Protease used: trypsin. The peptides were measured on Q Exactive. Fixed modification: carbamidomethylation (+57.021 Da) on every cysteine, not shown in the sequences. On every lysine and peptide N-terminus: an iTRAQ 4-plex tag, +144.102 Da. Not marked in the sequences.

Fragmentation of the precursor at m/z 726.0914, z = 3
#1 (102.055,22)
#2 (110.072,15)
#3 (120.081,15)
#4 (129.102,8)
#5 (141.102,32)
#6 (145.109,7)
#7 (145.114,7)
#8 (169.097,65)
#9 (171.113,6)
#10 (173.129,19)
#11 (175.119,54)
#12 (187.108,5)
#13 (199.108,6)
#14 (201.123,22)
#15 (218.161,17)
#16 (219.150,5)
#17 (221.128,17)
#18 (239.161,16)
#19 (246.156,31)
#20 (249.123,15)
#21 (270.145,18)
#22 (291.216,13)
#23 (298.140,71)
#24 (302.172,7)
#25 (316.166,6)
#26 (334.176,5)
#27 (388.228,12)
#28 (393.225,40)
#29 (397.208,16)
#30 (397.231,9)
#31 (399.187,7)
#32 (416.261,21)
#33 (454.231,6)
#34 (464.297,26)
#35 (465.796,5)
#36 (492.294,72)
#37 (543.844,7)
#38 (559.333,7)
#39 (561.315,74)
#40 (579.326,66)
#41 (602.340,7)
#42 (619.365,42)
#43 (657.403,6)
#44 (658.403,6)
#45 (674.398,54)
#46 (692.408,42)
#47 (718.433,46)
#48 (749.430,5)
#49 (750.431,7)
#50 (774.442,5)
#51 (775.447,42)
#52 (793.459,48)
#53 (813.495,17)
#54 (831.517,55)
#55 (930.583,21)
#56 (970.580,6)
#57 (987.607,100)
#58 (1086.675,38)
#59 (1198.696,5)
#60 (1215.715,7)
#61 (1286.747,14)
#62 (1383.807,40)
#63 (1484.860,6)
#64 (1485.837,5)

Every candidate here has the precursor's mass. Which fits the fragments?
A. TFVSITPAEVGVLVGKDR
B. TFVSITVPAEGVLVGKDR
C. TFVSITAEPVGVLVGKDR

A - TFVSITPAEVGVLVGKDR. The matched b and y ions number 20 for A, 16 for B and 18 for C.

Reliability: high
Fragment assignments: {"175.119": "y1", "619.365": "y4", "718.433": "y5", "831.517": "y6", "416.261": "y6²⁺", "930.583": "y7", "465.796": "y7²⁺", "987.607": "y8", "1086.675": "y9", "543.844": "y9²⁺", "1215.715": "y10", "1286.747": "y11", "1383.807": "y12", "1484.860": "y13", "246.156": "b1", "393.225": "b2", "492.294": "b3", "579.326": "b4", "692.408": "b5", "793.459": "b6", "602.340": "y4-NH3", "970.580": "y8-NH3", "1198.696": "y10-NH3", "561.315": "b4-H2O", "674.398": "b5-H2O", "775.447": "b6-H2O", "218.161": "a1", "464.297": "a3", "141.102": "int PA-CO", "169.097": "int PA", "171.113": "int TP-CO", "173.129": "int SI-CO", "187.108": "int VS", "199.108": "int TP", "201.123": "int SI", "270.145": "int TPA", "298.140": "int PAE", "302.172": "int SIT", "316.166": "int FVS-H2O", "334.176": "int FVS", "388.228": "int KD", "397.208": "int PAEV", "399.187": "int TPAE", "454.231": "int PAEVG", "102.055": "immonium E", "120.081": "immonium F", "145.109": "whole tag"}